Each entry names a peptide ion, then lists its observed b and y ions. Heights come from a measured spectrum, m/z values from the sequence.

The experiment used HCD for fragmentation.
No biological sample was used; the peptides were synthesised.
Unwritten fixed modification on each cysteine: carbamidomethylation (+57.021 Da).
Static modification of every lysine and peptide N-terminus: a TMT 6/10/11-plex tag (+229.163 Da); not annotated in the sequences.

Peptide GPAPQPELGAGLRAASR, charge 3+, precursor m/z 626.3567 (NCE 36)
(175.119, 3401) y1
(262.151, 200) y2
(280.667, 100) y5^2
(287.192, 2800) b1
(333.188, 300) y3
(337.209, 200) y6^2
(365.720, 200) y7^2
(384.244, 300) b2
(401.238, 300) y8^2
(404.225, 1000) y4
(429.749, 600) y9^2
(455.282, 10000) b3
(486.291, 6401) y10^2
(552.334, 400) b4
(560.326, 100) y5
(599.339, 2900) y12^2
(663.368, 200) y13^2
(680.393, 7900) b5
(711.894, 4399) y14^2
(737.422, 600) b13^2
(747.413, 600) y15^2
(772.941, 100) b14^2
(795.939, 3799) y16^2
(801.469, 200) y8
(808.460, 500) b15^2
(851.976, 3301) b16^2
(858.490, 700) y9
(906.488, 3000) b7
(971.574, 600) y10
(1019.572, 300) b8
(1076.594, 200) b9
(1100.617, 100) y11
(1147.631, 100) b10
(1197.670, 1000) y12
(1204.652, 200) b11
(1422.781, 300) y14

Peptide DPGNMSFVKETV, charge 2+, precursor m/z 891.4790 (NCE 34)
(345.197, 10000) b1
(442.250, 200) b2
(499.271, 300) b3
(585.326, 300) y8^2
(613.314, 1100) b4
(705.434, 1899) y4
(717.894, 1000) b9^2
(719.384, 400) y11^2
(744.355, 600) b5
(782.416, 1400) b10^2
(804.503, 900) y5
(831.387, 800) b6
(832.940, 500) b11^2
(951.571, 600) y6
(978.455, 800) b7
(1038.603, 800) y7
(1077.524, 700) b8
(1169.644, 400) y8
(1283.687, 300) y9
(1340.708, 300) y10
(1437.761, 2100) y11

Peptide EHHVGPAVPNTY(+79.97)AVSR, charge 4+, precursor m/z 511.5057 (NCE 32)
(175.119, 1100) y1
(262.151, 1400) y2
(317.169, 2400) b3^2
(361.219, 1100) y3
(366.703, 1700) b4^2
(388.671, 900) y6^2
(395.214, 2000) b5^2
(432.257, 2800) y4
(443.740, 500) b6^2
(479.259, 10000) b7^2
(494.218, 4399) y8^2
(496.272, 2000) b2
(528.793, 9102) b8^2
(633.331, 1500) b3
(634.341, 1700) b10^2
(675.286, 2600) y5
(732.399, 1100) b4
(776.334, 2200) y6
(890.377, 1300) y7
(987.430, 500) y8

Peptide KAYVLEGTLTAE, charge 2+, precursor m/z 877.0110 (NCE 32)
(148.060, 700) y1
(219.098, 600) y2
(320.145, 500) y3
(433.229, 200) y4
(581.865, 3601) b6^2
(587.428, 700) b1
(610.376, 4199) b7^2
(658.465, 500) b2
(660.900, 10000) b8^2
(717.442, 3501) b9^2
(720.341, 100) y7
(767.966, 3000) b10^2
(803.484, 600) b11^2
(821.529, 1300) b3
(920.597, 1899) b4
(1033.681, 1500) b5
(1162.724, 1700) b6
(1219.745, 1000) b7
(1320.793, 1500) b8
(1433.877, 500) b9
(1534.925, 100) b10

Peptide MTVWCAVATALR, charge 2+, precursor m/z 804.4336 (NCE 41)
(175.119, 10000) y1
(288.203, 1000) y2
(359.240, 1100) y3
(361.211, 5898) b1
(460.288, 1000) y4
(462.258, 8101) b2
(531.325, 1300) y5
(561.327, 6802) b3
(630.393, 500) y6
(701.430, 2000) y7
(747.406, 3101) b4
(861.461, 2900) y8
(907.437, 3301) b5
(978.474, 5601) b6
(1047.540, 3899) y9
(1077.542, 1400) b7
(1146.609, 1600) y10
(1148.579, 800) b8
(1247.656, 2700) y11
(1433.748, 700) b11

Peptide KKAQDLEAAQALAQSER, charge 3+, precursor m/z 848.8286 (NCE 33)
(175.119, 2759) y1
(391.194, 345) y3
(472.847, 690) b2^2
(508.365, 690) b3^2
(572.394, 690) b4^2
(587.428, 690) b1
(590.289, 690) y5
(629.908, 10000) b5^2
(686.450, 1379) b6^2
(703.373, 1035) y6
(750.971, 3447) b7^2
(774.410, 1379) y7
(786.490, 2069) b8^2
(822.008, 1724) b9^2
(886.038, 2069) b10^2
(902.469, 1035) y8
(921.556, 2069) b11^2
(973.506, 1035) y9
(978.098, 1035) b12^2
(1013.617, 690) b13^2
(1044.543, 1724) y10
(1173.586, 690) y11
(1185.683, 1035) b16^2
(1286.670, 2413) y12